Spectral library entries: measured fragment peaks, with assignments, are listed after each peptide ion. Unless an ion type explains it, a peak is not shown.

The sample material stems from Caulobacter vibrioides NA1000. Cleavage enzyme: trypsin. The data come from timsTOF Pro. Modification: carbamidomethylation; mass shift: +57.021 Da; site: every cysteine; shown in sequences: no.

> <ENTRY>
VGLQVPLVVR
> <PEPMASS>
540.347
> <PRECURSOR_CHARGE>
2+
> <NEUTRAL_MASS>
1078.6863
m/z,rel. int.,Ion
274.183,47,y2
299.171,69,int. GLQ
398.236,99,b4
497.303,89,b5
531.841,50,prec-NH3++
583.392,999,y5
682.458,127,y6
810.519,297,y7
923.605,26,y8
980.624,31,y9
Posterior probability: 99%

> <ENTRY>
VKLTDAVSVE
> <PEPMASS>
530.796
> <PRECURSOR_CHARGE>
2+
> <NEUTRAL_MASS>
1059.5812
m/z,rel. int.,Ion
247.126,140,y2
387.185,81,int. TDAV
407.735,61,b8++
408.239,64,b8++ isotope
442.297,82,b4
557.326,197,b5
610.353,156,b6-H2O
628.364,523,b6
699.441,99,a7
709.419,174,b7-H2O
727.432,559,b7
796.453,999,b8-H2O
814.464,922,b8
895.527,133,b9-H2O
913.535,238,b9
Posterior probability: 99%

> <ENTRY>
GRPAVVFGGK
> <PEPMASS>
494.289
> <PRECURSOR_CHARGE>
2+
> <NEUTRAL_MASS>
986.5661
m/z,rel. int.,Ion
261.154,32,y3
382.218,12,b4
408.221,57,y4
453.292,19,a5
481.285,62,b5
507.291,27,y5
552.359,59,a6
580.354,136,b6
699.428,42,a7
727.423,74,b7
756.449,30,a8
774.450,90,y8
784.444,68,b8
813.471,20,a9
841.465,54,b9
987.570,999,prec
Posterior probability: 99%

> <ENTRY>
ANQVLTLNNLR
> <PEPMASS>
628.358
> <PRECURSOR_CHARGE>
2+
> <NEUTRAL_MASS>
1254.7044
m/z,rel. int.,Ion
243.107,51,int. NQ
286.145,41,a3
288.202,25,y2
297.116,72,b3-NH3
314.144,348,b3
314.208,22,int. VLT
385.219,21,y3-NH3
396.187,62,b4-NH3
402.243,45,y3
413.211,103,b4
516.285,196,y4
526.288,36,b5
526.813,62,y9-H2O++
609.327,21,b6-H2O
612.339,25,y5-NH3
712.408,48,y6-H2O
730.420,577,y6
843.503,999,y7
942.568,314,y8
1070.642,47,y9
Posterior probability: 99%